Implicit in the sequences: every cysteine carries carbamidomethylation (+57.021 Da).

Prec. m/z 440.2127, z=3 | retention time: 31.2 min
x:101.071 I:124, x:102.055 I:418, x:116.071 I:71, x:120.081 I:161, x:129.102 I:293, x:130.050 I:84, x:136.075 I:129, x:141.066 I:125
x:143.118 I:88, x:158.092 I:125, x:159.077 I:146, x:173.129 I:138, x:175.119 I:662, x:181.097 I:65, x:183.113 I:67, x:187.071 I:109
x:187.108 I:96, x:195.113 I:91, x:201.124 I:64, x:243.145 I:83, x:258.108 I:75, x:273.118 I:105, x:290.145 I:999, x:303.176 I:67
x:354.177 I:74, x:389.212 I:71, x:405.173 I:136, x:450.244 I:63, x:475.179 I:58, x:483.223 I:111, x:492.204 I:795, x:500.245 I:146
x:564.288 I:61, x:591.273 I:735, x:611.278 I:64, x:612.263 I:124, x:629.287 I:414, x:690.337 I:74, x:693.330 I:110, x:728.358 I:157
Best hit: KNEQEVVSDDR
Probability correct: 0.99
Modified residues: none
Calculated monoisotopic mass: 1317.6161 Da
Precursor error: +0.2 ppm
Share of listed intensity explained: 74%
Backbone bonds with an ion: 8 of 10
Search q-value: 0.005
Termini: one end was not made by the enzyme
Peaks accounted for: y2 (290.15), y4 (492.20), y5 (591.27), y1 (175.12), imm E (102.06), b5 (629.29), b6 (728.36), b4 (500.25), y3 (405.17), y1-NH3 (158.09), b5-NH3 (612.26), imm Q (101.07), b4-NH3 (483.22), y2-NH3 (273.12), int VS (187.11), b2 (243.15), int EQ (258.11), y6 (690.34), b3-H2O (354.18), b5-H2O (611.28), y4-NH3 (475.18)

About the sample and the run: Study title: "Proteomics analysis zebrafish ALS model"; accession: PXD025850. Sample from Danio rerio. Larvae lysed, TCA/acetone precipitation, urea, DTT reduction, iodoacetamide alkylation, trypsin digestion, C18 ZipTip cleanup; Easy-nLC II nanoLC on C18 column coupled to Q Exactive, data-dependent top17, 140 min gradient. Experimental condition: material: whole larvae; time: 6 days post fertilization. Digestion: trypsin. Measured on Q Exactive.